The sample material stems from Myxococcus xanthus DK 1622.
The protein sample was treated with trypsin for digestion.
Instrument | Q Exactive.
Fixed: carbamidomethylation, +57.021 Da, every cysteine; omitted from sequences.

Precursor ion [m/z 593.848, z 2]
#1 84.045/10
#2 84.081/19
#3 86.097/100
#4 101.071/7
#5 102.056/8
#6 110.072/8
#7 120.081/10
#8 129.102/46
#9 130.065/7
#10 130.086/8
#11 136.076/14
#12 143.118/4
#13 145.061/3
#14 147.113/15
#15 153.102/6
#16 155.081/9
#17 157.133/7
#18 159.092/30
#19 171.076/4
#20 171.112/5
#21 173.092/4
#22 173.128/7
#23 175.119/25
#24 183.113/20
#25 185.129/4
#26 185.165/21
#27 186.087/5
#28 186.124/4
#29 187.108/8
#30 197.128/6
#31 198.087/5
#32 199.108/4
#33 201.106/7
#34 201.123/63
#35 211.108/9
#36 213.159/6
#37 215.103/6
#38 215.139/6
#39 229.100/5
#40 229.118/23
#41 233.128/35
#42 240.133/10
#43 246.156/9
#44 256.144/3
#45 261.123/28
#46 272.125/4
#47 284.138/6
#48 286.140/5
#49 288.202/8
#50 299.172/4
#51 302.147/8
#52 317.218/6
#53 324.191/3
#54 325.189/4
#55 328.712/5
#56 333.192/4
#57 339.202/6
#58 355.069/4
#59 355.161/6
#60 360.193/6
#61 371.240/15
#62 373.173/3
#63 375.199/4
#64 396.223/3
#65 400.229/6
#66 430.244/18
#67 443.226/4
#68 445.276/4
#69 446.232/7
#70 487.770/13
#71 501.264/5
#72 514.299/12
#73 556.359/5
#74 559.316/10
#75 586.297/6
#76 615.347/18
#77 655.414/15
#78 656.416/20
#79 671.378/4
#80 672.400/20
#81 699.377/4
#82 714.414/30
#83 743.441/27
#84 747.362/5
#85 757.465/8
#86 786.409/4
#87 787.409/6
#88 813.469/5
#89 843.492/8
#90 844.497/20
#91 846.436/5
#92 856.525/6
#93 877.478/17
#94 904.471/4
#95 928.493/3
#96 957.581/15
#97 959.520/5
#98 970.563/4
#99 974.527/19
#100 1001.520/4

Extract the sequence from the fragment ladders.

The precursor ion at m/z 593.848 carries charge 2+, so its neutral mass is 1185.681 Da.

y ions in order from the C-terminus, measured from water plus a proton (19.018):
y1 175.119: +156.101 = R
y2 288.202: +113.083 = L/I
y4 514.299: +226.097 = a gap (could be E + P, in either order)
y5 615.347: +101.048 = T
y6 714.414: +99.067 = V
y7 877.478: +163.064 = Y
y8 974.527: +97.049 = P
Delta (MH+ - last y): 212.16 = a gap (could be L/I + V, in either order)

From these steps alone: <212.16>PYVT<226.097>LR. Read L as L or I.

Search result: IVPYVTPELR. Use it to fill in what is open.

212.16: IV, 212.152 by calculation
226.097: PE, 226.095 by calculation
Total: 1185.676 Da calculated, 1185.681 Da from the precursor.

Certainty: 99%
Peak labels:
m/z 84.045: imm. E-H2O
m/z 86.097: imm. L/I
m/z 102.056: imm. E
m/z 136.076: imm. Y
m/z 175.119: y1
m/z 185.165: a2
m/z 213.159: b2
m/z 288.202: y2
m/z 299.172: y5-H2O 2+
m/z 360.193: VPY internal
m/z 487.770: y8 2+
m/z 514.299: y4
m/z 615.347: y5
m/z 714.414: y6
m/z 877.478: y7
m/z 974.527: y8
Probably co-isolated: GSANLALLAEAR, 2+, precursor 593.33. Ions: b2 145.061, y2 246.156, y3 375.199, b5 443.226, y5 559.316, y6 672.400, y7 743.441, y8 856.525, y9 970.563